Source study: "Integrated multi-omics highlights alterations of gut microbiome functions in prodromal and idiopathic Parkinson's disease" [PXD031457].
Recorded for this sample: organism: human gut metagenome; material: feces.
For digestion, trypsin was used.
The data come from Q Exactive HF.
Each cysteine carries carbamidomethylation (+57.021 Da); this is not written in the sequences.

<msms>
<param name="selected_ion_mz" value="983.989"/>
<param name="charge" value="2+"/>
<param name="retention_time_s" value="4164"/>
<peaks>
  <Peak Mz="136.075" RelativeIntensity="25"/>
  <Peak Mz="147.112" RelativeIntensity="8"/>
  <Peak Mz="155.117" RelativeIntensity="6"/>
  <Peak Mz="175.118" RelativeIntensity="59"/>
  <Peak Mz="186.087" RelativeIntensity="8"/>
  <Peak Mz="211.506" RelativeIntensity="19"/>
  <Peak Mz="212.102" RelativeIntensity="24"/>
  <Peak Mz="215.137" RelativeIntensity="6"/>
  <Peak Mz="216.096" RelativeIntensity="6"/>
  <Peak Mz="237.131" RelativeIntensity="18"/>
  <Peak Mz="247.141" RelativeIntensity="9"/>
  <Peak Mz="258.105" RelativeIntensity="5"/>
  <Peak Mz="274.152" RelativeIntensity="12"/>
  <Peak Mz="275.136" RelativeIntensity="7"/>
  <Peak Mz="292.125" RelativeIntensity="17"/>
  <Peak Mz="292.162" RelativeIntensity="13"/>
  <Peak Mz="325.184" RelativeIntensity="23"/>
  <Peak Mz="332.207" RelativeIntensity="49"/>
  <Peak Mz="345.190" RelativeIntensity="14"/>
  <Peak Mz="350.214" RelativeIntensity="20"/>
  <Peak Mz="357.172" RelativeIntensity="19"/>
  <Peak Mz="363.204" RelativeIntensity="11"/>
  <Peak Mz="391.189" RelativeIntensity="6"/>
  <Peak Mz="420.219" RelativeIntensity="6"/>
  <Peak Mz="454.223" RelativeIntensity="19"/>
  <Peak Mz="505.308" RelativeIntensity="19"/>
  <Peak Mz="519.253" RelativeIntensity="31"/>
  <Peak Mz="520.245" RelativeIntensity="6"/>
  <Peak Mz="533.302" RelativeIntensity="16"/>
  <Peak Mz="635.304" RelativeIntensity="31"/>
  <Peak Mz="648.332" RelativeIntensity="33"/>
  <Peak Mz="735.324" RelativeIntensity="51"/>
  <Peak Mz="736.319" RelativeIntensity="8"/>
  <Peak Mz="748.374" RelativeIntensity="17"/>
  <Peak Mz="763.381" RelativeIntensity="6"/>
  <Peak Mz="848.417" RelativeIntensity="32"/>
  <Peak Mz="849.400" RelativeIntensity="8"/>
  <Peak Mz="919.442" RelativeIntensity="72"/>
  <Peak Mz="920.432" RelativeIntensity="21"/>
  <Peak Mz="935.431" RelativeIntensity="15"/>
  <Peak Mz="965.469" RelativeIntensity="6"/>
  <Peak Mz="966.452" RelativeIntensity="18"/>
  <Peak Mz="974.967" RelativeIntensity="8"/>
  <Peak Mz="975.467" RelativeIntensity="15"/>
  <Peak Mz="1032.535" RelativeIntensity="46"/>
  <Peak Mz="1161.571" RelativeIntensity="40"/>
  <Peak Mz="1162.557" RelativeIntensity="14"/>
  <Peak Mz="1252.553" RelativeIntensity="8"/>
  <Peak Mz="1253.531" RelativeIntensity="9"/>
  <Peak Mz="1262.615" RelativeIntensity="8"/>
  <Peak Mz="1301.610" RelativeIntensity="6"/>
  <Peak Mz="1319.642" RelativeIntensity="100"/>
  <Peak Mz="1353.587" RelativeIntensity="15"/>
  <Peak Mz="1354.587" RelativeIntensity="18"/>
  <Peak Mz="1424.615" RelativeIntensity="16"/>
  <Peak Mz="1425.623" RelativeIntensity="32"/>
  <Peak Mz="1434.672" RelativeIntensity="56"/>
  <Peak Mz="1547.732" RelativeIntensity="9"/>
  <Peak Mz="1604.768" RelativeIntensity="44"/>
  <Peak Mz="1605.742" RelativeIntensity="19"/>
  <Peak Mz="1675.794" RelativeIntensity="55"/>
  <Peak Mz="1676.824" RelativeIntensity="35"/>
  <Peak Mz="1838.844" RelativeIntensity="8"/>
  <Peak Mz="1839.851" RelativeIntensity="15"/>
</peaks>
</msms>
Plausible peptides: {"KYAGLDGTEIAISESQER": 0.99}
PTMs: none | Elemental formula: C83H135N23O32 | Backbone bonds with an ion: 14 of 17 | Observed mass: 1965.963 Da | Order not fixed by the main ion series: S13-E14, S15-E17
Labelled peaks: y1 (175.118), y4 (519.253), y6 (735.324), y7 (848.417), y8 (919.442), y9 (1032.535), y10 (1161.571), y11 (1262.615), y12 (1319.642), y13 (1434.672), y14 (1547.732), y15 (1604.768), y16 (1675.794), y17 (1838.844), b2 (292.162), b3 (363.204), b4 (420.219), b5 (533.302), b6 (648.332), b9 (935.431), y12-H2O (1301.610), b2-H2O (274.152), b2-NH3 (275.136), b3-H2O (345.190), a5 (505.308), precursor-H2O^2 (974.967), precursor-NH3^2 (975.467), SQ internal (216.096), QE internal (258.105), YAG internal (292.125), AGLD internal (357.172), imm(Y) (136.075), y17 M+1 (1839.851)